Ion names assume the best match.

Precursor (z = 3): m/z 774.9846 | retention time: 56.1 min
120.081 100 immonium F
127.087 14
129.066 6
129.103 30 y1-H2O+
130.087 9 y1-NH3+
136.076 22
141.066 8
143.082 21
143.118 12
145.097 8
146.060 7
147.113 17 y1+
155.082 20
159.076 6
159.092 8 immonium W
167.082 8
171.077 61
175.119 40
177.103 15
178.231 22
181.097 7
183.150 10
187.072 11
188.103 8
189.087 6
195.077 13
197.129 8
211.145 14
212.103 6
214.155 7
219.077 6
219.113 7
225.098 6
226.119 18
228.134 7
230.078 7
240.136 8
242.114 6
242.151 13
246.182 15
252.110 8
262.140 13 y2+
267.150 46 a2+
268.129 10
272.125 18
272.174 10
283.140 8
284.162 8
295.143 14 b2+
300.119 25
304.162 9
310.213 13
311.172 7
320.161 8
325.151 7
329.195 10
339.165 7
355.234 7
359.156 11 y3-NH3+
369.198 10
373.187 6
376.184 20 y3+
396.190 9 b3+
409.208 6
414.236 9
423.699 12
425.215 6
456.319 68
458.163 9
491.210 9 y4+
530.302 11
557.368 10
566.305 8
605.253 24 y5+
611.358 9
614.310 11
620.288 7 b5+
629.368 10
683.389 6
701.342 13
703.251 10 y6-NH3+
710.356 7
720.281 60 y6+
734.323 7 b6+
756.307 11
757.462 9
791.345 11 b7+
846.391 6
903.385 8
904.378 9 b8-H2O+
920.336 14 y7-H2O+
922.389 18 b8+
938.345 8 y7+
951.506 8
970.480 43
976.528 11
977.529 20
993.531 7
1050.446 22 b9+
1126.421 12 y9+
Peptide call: FFTSHNGMQFSTW(diox)DNDNDK, highly likely, 90%
Modified residues: dioxidation on W13
Elemental formula: C100H135N27O36S
Theoretical neutral mass: 2321.9284 Da
Precursor error: +1.5 ppm
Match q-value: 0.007
Taxon: Homo sapiens
Measured neutral mass: 2321.932 Da
Residues whose order the peaks leave open: S4-H5, S11-T12

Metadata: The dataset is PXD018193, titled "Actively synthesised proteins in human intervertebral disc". The sample comes from Homo sapiens. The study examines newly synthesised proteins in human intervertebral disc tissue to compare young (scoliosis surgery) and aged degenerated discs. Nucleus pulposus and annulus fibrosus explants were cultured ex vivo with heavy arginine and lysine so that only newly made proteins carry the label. Experimental condition: material: nucleus pulposus; treatment: ex vivo explant culture with heavy arginine and lysine in hypoxia (1% oxygen); time: 7 days; medium: arginine- and lysine-free alpha-MEM with 10% dialysed FBS, Arg6 and Lys4. Protease used: trypsin. Fragmentation: HCD; instrument: Orbitrap Fusion Lumos.